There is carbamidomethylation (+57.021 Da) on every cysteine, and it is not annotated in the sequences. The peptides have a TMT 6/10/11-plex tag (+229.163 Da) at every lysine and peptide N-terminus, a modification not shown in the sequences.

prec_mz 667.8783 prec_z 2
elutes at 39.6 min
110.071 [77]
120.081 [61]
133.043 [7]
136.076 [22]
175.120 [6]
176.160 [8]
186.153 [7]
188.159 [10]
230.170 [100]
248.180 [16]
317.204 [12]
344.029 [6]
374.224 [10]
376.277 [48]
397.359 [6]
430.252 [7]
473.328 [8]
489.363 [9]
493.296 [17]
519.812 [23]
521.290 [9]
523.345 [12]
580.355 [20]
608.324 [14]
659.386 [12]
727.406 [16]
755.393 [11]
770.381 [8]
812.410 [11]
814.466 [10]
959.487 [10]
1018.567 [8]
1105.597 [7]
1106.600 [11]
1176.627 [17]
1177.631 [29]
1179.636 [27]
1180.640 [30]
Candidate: SGFSFGFK (confidence 0.99)
Calculated monoisotopic mass: 1333.7436 Da | Precursor mass error: -1.2 ppm | Matched intensity: 49% | Bonds covered: 7 of 7 | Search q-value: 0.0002 | Source protein: Complement component C8 beta chain (C8B, P07358) | Protein's organism: Homo sapiens | Measured neutral mass: 1333.742 Da
Matched peaks: immonium F = 120.081, whole tag = 230.170, b1 = 317.204, b2 = 374.224, y1 = 376.277, a3 = 493.296, b3 = 521.290, y2 = 523.345, y3 = 580.355, b4 = 608.324, b5 = 755.393, b6 = 812.410, y5 = 814.466, b7 = 959.487, y7 = 1018.567

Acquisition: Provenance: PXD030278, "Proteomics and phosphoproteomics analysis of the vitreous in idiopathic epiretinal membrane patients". Taxon: Homo sapiens. Experimental condition: material: vitreous humor. Digestion enzyme: trypsin. Which instrument and fragmentation? Orbitrap Exploris 480 and HCD.